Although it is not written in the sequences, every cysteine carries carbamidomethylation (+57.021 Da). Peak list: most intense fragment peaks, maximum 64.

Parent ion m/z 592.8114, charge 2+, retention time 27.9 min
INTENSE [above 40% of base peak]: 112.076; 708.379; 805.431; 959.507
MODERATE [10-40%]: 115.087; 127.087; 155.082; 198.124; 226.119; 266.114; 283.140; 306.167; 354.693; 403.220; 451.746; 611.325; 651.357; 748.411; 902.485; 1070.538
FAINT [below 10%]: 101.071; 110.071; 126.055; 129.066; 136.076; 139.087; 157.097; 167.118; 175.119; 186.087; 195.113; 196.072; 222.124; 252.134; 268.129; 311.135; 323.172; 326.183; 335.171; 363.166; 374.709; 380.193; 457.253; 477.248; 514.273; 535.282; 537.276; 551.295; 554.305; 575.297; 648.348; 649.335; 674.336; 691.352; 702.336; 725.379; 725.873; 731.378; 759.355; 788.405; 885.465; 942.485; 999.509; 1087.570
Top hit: PQGPPPPPQGGR
Assignment confidence: 99%
Mods: none | Molecular formula: C52H81N17O15 | Theoretical neutral mass: 1183.6098 Da | Precursor error: -1.3 ppm | Intensity explained: 73% | Neutral mass: 1183.608 Da | Stretches of unproven order: P8-G11
Matched peaks: y1 at 175.119; y5 at 514.273; y6 at 611.325; y6 2+ at 306.167; y7 at 708.379; y7 2+ at 354.693; y8 at 805.431; y8 2+ at 403.220; y9 at 902.485; y9 2+ at 451.746; y10 at 959.507; y11 at 1087.570; b2 at 226.119; b3 at 283.140; b4 at 380.193; b5 at 477.248; y7-NH3 at 691.352; y8-NH3 at 788.405; y9-NH3 at 885.465; y10-NH3 at 942.485; y11-NH3 at 1070.538; b3-NH3 at 266.114; b4-NH3 at 363.166; a2 at 198.124; int GP-CO at 127.087; int GP at 155.082; int PP-CO at 167.118; int QG at 186.087; int PP at 195.113; int GPP at 252.134; int PPQ at 323.172; imm(Q) at 101.071

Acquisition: Sample source (organism): Homo sapiens. The digest was prepared with trypsin. Peptides were fragmented with HCD.